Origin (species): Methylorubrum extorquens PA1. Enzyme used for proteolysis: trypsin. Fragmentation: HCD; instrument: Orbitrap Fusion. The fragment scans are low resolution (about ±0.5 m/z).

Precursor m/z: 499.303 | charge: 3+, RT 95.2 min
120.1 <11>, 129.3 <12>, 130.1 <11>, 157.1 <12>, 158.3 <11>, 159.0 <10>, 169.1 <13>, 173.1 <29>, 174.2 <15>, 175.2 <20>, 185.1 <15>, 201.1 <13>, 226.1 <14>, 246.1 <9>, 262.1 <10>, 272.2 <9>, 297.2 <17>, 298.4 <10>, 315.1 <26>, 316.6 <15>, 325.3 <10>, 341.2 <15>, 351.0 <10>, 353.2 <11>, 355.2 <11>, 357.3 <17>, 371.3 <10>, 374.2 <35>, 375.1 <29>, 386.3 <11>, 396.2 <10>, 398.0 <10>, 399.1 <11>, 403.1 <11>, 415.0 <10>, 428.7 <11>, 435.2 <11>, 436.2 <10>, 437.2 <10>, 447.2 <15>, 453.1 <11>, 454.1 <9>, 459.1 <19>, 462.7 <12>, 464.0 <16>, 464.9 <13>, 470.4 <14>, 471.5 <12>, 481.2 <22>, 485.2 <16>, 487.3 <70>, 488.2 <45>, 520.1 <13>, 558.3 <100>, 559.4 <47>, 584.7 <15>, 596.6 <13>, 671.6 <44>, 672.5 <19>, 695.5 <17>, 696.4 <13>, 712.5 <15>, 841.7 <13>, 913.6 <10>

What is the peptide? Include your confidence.
NSLAVVAGLLALQAR
Assignment confidence: firm, 99%

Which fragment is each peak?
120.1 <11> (unknown), 129.3 <12> (unknown), 130.1 <11> (unknown), 157.1 <12> (unknown), 158.3 <11> (unknown), 159.0 <10> (unknown), 169.1 <13> (unknown), 173.1 <29> (unknown), 174.2 <15> (unknown), 175.2 <20> (y1), 185.1 <15> (unknown), 201.1 <13> (unknown), 226.1 <14> (unknown), 246.1 <9> (y2), 262.1 <10> (unknown), 272.2 <9> (unknown), 297.2 <17> (b3-H2O), 298.4 <10> (unknown), 315.1 <26> (b3), 316.6 <15> (unknown), 325.3 <10> (unknown), 341.2 <15> (unknown), 351.0 <10> (unknown), 353.2 <11> (unknown), 355.2 <11> (unknown), 357.3 <17> (unknown), 371.3 <10> (unknown), 374.2 <35> (y3), 375.1 <29> (unknown), 386.3 <11> (b4), 396.2 <10> (unknown), 398.0 <10> (unknown), 399.1 <11> (unknown), 403.1 <11> (unknown), 415.0 <10> (unknown), 428.7 <11> (unknown), 435.2 <11> (unknown), 436.2 <10> (unknown), 437.2 <10> (unknown), 447.2 <15> (unknown), 453.1 <11> (unknown), 454.1 <9> (unknown), 459.1 <19> (unknown), 462.7 <12> (unknown), 464.0 <16> (unknown), 464.9 <13> (unknown), 470.4 <14> (unknown), 471.5 <12> (unknown), 481.2 <22> (unknown), 485.2 <16> (b5), 487.3 <70> (y4), 488.2 <45> (unknown), 520.1 <13> (unknown), 558.3 <100> (y5), 559.4 <47> (y5 isotope), 584.7 <15> (unknown), 596.6 <13> (unknown), 671.6 <44> (y6), 672.5 <19> (y6 isotope), 695.5 <17> (unknown), 696.4 <13> (unknown), 712.5 <15> (b8), 841.7 <13> (y8), 913.6 <10> (unknown)

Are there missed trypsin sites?
It has none.

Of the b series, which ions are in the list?
b3, b4, b5 and b8.

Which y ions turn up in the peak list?
y1, y2, y3, y4, y5, y6 and y8.